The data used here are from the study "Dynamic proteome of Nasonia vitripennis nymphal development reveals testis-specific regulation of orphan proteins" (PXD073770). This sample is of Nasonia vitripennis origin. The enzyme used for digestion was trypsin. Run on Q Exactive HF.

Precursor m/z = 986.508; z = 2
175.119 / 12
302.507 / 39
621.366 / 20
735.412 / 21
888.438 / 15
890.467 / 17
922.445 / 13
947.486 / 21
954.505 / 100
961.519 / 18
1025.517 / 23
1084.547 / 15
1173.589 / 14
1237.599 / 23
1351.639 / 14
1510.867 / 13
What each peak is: 175.119 y1; 621.366 b5; 735.412 b6; 922.445 y15++; 947.486 b8; 954.505 p-CH4SO++; 961.519 y8-CH4SO; 1025.517 y8; 1084.547 b9; 1173.589 y10-CH4SO; 1237.599 y10; 1351.639 y11
Interpretation: KHLEINPDHPIM[Oxidation]ENLR (0.90)
Mods: oxidation on M12; Chemical formula: C85H138N26O26S; Share of listed intensity explained: 78%; Protein: Heat shock protein 83 (A0A7M7J988); Protein's organism: Nasonia vitripennis